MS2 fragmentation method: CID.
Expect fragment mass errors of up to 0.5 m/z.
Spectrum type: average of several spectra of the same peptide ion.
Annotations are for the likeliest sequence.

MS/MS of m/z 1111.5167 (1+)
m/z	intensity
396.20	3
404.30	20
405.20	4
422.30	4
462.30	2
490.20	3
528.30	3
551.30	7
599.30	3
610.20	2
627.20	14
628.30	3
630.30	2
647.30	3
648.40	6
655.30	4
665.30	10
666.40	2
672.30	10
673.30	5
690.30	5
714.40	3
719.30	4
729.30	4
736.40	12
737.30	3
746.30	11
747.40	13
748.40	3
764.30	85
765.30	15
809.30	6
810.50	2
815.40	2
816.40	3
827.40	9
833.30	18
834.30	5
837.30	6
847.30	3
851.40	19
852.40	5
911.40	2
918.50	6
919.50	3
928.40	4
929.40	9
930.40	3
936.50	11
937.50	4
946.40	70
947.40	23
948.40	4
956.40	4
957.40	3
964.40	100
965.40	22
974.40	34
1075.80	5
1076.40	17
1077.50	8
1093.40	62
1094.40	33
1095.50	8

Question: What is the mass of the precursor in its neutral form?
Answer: A neutral mass of 1110.509 Da follows from (m/z − 1.00728) × 1.

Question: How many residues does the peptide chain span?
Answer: The peptide has 9 residues.

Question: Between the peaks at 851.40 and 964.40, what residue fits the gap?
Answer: The two peaks differ by 113.00; this matches leucine or isoleucine (L/I), residue mass 113.08.

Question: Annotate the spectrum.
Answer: 974.40 -> y8+ | 665.30 -> b5+ | 764.30 -> b6+ +V | 851.40 -> b7+ +S | 964.40 -> b8+ +I | 672.30 -> y6-H2O+ | 647.30 -> b5-H2O+ | 746.30 -> b6-H2O+ | 833.30 -> b7-H2O+ | 946.40 -> b8-H2O+ | 736.40 -> a6+ | 936.50 -> a8+ | 1093.40 -> precursor-H2O+ | 666.40 -> b5+ M+1 | 673.30 -> y6-H2O+ M+1 | 765.30 -> b6+ M+1 | 834.30 -> b7-H2O+ M+1 | 852.40 -> b7+ M+1 | 947.40 -> b8-H2O+ M+1 | 965.40 -> b8+ M+1

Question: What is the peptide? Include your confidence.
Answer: HHFENVSIE
Confidence in the match: 98%